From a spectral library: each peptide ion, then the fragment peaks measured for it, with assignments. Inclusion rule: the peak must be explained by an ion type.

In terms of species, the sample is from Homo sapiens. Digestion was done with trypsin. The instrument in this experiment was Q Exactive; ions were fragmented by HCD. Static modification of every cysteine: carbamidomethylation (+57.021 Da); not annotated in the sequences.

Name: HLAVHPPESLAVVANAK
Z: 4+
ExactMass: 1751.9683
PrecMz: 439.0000
mz: [403.231,502.300,110.072,484.752,475.747,251.151,558.317,532.289,129.103,576.814,541.295,147.113,223.156,218.150,332.193,441.236,143.118,601.369,186.088,285.156,171.150,315.167,130.087,530.322,171.113,421.255,411.189,356.194,595.311,324.156,195.113,322.188,524.276,199.145,257.125,235.119,201.124]
int: [1.000,0.993,0.869,0.719,0.597,0.566,0.534,0.455,0.418,0.407,0.394,0.357,0.351,0.343,0.335,0.254,0.229,0.217,0.215,0.215,0.204,0.191,0.187,0.181,0.169,0.159,0.140,0.123,0.121,0.113,0.110,0.109,0.099,0.096,0.089,0.087,0.084]
assignment: ["y4+","y5+","H immonium","b9++","b9-H2O++","b2+","b5+","b10-H2O++","y1-H2O+","b11++","b10++","y1+","a2+","y2+","y3+","b8++","internal AV-CO","y6+","internal AN","internal VAN","internal VV-CO","y3-NH3+","y1-NH3+","a5+","internal AV","b4+","internal PPES","internal VANA","internal PPESLA","internal PPE","internal PP","b3+","internal PPESL","internal VV","internal ANA","internal HP","y2-NH3+"]
Estimated probability: 99%

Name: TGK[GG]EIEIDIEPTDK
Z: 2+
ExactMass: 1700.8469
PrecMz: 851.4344
mz: [460.242,401.215,1059.523,530.259,817.396,442.231,1172.608,262.140,571.274,930.480,589.284,643.343,129.103,702.369,1301.651,314.135,512.248,372.189,147.113,363.188,772.388,383.205,485.273,344.194,429.210,625.332,130.087,471.246,358.161,885.470,1041.513,354.180,754.377,243.134,300.168,296.125,542.295,199.108,842.425,215.139,345.177,615.350,1283.640,244.129,1000.496]
int: [1.000,0.466,0.214,0.207,0.191,0.173,0.165,0.154,0.140,0.135,0.135,0.132,0.125,0.118,0.113,0.110,0.103,0.093,0.086,0.081,0.076,0.073,0.065,0.061,0.058,0.050,0.044,0.039,0.039,0.038,0.036,0.036,0.035,0.034,0.034,0.032,0.030,0.030,0.029,0.029,0.029,0.028,0.028,0.026,0.022]
assignment: ["y4+","b3+","y9+","b4+","y7+","y4-H2O+","y10+","y2+","y5-H2O+","y8+","y5+","b5+","y1-H2O+","y6+","y11+","internal PTD","b4-H2O+","internal K[GG]E","y1+","y3+","b6+","b3-H2O+","internal K[GG]EI","internal K[GG]E-CO","internal GK[GG]E","b5-H2O+","y1-NH3+","internal IEID","internal EID","b7+","y9-H2O+","internal K[GG]E-H2O","b6-H2O+","internal EI","internal GK[GG]","internal PTD-H2O","internal GK[GG]EI","internal PT","precursor-H2O++","internal EI-CO","y3-H2O+","a5+","y11-H2O+","y2-H2O+","b8+"]
Estimated probability: 99%

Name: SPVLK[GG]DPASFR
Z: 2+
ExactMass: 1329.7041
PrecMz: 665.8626
mz: [577.311,284.161,185.093,1047.561,185.165,934.477,157.098,692.338,266.150,175.119,213.160,397.246,197.129,1146.631,169.134,524.285,622.345,471.257,369.251,141.103,120.081,358.173,409.220,169.098,560.283,322.188,467.742,754.410,639.387,310.212,356.230,573.819,656.856,158.093,480.257,675.312,455.299]
int: [1.000,0.435,0.318,0.255,0.253,0.251,0.242,0.235,0.119,0.119,0.099,0.094,0.086,0.083,0.080,0.080,0.077,0.060,0.057,0.046,0.045,0.042,0.039,0.037,0.037,0.035,0.034,0.032,0.032,0.031,0.030,0.022,0.020,0.020,0.019,0.018,0.017]
assignment: ["y5+","b3+","b2+","y8+","internal VL-CO","y7+","a2+","y6+","b3-H2O+","y1+","internal VL","b4+","internal PV","y9+","internal PV-CO","y8++","y10++","internal LK[GG]D","a4+","internal PA-CO","F immonium","internal K[GG]D","y3+","internal PA","y5-NH3+","y2+","y7++","b6+","b5+","internal PVL","internal LK[GG]","y9++","precursor-H2O++","y1-NH3+","y4+","y6-NH3+","internal VLK[GG]"]
Estimated probability: 99%